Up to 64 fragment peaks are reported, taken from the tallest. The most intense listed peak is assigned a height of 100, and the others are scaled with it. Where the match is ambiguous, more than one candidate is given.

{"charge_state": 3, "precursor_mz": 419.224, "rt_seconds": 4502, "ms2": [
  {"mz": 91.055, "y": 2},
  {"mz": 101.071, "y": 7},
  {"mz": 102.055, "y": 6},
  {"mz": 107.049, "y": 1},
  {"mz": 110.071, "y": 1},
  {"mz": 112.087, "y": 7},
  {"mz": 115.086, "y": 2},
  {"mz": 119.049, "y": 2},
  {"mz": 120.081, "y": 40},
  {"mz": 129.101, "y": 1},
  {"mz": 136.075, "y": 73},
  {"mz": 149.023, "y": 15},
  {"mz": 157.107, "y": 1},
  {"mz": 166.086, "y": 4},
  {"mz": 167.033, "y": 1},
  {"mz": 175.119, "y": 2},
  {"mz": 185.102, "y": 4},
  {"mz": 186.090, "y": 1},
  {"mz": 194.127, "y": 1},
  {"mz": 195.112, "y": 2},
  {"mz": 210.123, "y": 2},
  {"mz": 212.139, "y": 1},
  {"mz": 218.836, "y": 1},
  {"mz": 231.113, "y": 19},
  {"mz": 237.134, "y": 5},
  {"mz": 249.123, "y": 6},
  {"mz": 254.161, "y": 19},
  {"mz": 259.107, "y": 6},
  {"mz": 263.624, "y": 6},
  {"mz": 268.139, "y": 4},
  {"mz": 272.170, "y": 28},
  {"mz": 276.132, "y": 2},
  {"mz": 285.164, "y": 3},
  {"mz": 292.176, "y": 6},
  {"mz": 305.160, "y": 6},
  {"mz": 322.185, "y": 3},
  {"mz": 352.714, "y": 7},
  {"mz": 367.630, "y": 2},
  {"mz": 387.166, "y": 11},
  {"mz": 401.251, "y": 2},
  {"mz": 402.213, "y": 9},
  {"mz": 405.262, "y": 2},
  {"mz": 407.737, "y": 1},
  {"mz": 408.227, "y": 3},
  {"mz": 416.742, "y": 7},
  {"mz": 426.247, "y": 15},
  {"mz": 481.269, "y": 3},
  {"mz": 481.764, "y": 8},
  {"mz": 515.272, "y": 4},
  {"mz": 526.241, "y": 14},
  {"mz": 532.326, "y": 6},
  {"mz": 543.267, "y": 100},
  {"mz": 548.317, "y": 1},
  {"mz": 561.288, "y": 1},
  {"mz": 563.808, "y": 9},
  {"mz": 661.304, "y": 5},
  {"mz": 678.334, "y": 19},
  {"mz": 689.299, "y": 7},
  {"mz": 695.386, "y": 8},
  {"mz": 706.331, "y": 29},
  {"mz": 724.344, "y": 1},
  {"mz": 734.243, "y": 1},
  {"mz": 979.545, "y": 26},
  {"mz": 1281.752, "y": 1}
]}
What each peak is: 101.071 Q immonium; 102.055 a1; 112.087 R-NH3 immonium; 120.081 F immonium; 136.075 Y immonium; 166.086 y1; 210.123 y3++; 249.123 a2; 254.161 internal PR; 259.107 b2-H2O; 276.132 internal FQ; 285.164 internal QR; 305.160 y2-NH3; 322.185 y2; 387.166 b3-H2O; 402.213 y3-NH3; 426.247 y6++; 481.764 y7-NH3++; 532.326 y4; 543.267 b4-H2O; 561.288 b4; 563.808 y8++; 695.386 y5; 706.331 b5-H2O; 724.344 b5; 979.545 y7
Proposed peptide: EFQRYLPRF
Conf.: 0.99
Mods: none | Molecular formula: C60H86N16O14 | Monoisotopic mass: 1254.6509 Da | Matched intensity: 68% | Bond coverage: 8 of 8 | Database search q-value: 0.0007 | Protein: Exportin-2 (CSE1L, P55060) | Location: 285-293 | Measured neutral mass: 1254.650 Da | Order taken from the database: none

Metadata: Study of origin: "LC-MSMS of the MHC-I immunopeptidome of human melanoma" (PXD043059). The sample under study is from Homo sapiens. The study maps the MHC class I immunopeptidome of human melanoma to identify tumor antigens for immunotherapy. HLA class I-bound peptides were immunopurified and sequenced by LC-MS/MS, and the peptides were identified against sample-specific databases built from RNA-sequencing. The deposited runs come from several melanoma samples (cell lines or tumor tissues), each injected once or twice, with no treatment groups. Recorded for this sample: extract: MHC class I immunoprecipitated peptides. No protease step here; the peptides were measured undigested. The peptides were measured on orbitrap.